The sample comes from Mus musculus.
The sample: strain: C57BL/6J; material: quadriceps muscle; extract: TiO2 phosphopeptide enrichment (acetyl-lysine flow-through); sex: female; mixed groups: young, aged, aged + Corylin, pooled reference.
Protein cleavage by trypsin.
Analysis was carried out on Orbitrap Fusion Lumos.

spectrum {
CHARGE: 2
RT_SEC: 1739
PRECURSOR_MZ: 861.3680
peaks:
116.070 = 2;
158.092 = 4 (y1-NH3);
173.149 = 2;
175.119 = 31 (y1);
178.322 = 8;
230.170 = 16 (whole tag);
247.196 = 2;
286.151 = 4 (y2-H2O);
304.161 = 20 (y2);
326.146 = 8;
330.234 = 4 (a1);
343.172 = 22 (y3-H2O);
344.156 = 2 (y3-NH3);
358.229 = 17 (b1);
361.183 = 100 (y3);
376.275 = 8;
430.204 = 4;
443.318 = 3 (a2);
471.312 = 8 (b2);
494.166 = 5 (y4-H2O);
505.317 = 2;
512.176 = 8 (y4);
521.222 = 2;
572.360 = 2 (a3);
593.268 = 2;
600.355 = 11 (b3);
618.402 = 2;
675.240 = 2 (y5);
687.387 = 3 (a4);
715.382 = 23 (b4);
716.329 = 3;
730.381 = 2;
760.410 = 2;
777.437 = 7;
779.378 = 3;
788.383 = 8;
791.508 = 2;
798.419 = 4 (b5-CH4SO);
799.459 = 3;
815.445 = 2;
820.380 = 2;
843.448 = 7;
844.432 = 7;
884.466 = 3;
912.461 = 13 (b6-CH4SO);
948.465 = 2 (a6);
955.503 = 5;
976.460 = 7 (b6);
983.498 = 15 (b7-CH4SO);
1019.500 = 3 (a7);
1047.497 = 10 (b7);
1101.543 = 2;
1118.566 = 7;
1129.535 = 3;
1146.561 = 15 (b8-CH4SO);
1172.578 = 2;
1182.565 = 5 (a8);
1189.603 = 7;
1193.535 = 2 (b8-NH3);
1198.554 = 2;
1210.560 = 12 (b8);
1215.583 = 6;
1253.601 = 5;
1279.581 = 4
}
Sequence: [TMT6plex]-QLEDM[Oxidation]NAYC[Trioxidation]GER 90%
Mods: a TMT 6/10/11-plex tag on the N-terminus, oxidation on M5 and trioxidation on C9 | Chemical formula: C65[13C]4H109N18[15N]O28S2 | Theoretical neutral mass: 1720.7235 Da | Matched intensity: 74% | Species: Mus musculus | Order not shown by the fragments: M5-N6